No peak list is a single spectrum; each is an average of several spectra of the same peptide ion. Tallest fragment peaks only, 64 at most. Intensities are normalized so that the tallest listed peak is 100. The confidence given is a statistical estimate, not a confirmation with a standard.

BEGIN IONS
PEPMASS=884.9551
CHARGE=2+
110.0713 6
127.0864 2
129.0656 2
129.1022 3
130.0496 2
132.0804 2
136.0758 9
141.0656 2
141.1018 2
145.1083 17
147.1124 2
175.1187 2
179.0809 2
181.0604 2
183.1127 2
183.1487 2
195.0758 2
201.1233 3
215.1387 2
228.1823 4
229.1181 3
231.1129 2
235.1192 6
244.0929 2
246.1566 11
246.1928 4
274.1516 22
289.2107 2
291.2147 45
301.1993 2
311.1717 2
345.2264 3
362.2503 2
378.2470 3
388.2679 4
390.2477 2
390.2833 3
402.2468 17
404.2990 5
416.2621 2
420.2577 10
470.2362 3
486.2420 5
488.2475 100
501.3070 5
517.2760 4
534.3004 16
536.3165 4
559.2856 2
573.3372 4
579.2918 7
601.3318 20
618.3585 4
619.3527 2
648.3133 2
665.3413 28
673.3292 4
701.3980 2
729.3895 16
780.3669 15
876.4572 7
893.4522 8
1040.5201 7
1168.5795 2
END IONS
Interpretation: [iTRAQ4plex]-EVDIQFIDMNEK[iTRAQ4plex]
Confidence: very high
Mods: an iTRAQ 4-plex tag on the N-terminus and an iTRAQ 4-plex tag on K12 | Elemental formula: C72[13C]6H125N17[15N]2O25S | Monoisotopic mass: 1767.8957 Da | Bond coverage: 10 of 11 | Order not fixed by the main ion series: V2-D3
What each peak is: 145.1083: tag ion | 201.1233: int DI-CO | 229.1181: int DI | 244.0929: int NE | 246.1566: a1 | 274.1516: b1 | 291.2147: y1 | 345.2264: a2 | 402.2468: y2-H2O | 420.2577: y2 | 470.2362: b3-H2O | 488.2475: b3 | 517.2760: y3-NH3 | 534.3004: y3 | 573.3372: a4 | 601.3318: b4 | 648.3133: y4-NH3 | 665.3413: y4 | 701.3980: a5 | 729.3895: b5 | 780.3669: y5 | 876.4572: b6 | 893.4522: y6 | 1040.5201: y7 | 1168.5795: y8

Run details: Organism of origin: Plasmodium falciparum. Note that fragmentation was by HCD.